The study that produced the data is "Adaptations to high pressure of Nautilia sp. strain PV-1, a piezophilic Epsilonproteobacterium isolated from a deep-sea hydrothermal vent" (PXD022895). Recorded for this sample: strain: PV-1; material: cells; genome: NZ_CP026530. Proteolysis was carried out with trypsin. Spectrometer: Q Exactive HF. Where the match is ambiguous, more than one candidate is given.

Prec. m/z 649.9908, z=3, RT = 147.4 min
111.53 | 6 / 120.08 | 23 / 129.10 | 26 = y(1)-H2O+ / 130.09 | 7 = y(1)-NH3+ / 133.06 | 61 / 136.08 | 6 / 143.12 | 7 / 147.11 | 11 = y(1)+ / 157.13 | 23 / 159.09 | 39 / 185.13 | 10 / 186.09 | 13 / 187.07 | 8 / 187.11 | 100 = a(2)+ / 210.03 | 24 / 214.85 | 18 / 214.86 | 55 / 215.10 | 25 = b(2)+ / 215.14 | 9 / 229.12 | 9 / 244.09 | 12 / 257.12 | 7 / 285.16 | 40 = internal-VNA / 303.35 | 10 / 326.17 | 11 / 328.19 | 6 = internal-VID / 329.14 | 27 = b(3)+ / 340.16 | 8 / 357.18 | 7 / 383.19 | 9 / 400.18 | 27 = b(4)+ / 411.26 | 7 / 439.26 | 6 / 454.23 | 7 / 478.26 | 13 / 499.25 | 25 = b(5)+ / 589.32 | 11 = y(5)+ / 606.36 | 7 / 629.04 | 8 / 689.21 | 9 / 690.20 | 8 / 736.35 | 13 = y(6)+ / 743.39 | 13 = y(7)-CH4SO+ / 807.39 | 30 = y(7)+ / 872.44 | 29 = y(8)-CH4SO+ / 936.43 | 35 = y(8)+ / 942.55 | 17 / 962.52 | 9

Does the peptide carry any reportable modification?
Yes, as follows: oxidation on M13.

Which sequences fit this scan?
DVNAVIDATIEAM(+15.99)EEALK - confident, 99%

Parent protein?
Non-specific DNA-binding protein (NAMH_1094, B9LA34, Nautilia profundicola), residues 20 to 37.